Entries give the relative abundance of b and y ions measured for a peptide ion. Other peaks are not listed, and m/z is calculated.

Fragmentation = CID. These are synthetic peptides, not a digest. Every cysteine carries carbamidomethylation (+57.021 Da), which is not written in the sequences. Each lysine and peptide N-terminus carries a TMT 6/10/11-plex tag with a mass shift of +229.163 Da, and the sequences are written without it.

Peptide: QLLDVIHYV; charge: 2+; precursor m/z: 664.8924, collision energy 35
281.150 : 4.0 <y2>
358.229 : 2.0 <b1>
418.208 : 21.0 <y3>
471.313 : 2.0 <b2>
524.821 : 100.0 <b7++>
531.293 : 3.0 <y4>
584.397 : 4.0 <b3>
606.353 : 94.0 <b8++>
630.361 : 15.0 <y5>
699.424 : 32.0 <b4>
745.388 : 1.0 <y6>
798.492 : 25.0 <b5>
911.576 : 92.0 <b6>
1048.635 : 5.0 <b7>

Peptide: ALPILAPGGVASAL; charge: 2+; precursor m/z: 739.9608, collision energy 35
301.207 : 3.0 <b1>
361.208 : 1.5 <y4>
414.291 : 11.9 <b2>
624.428 : 19.4 <b4>
671.372 : 65.7 <y8>
808.549 : 100.0 <b6>
855.493 : 9.0 <y10>
1019.645 : 1.5 <b9>
1065.630 : 7.5 <y12>
1118.714 : 7.5 <b10>
1189.751 : 3.0 <b11>

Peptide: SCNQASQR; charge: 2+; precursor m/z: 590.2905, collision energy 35
175.119 : 8.5 <y1>
303.178 : 3.4 <y2>
317.202 : 10.2 <b1>
390.210 : 11.9 <y3>
432.193 : 6.8 <y7++>
461.247 : 23.7 <y4>
477.233 : 16.9 <b2>
703.348 : 8.5 <y6>
719.334 : 47.5 <b4>
790.372 : 100.0 <b5>
863.379 : 30.5 <y7>
877.404 : 18.6 <b6>
1005.462 : 54.2 <b7>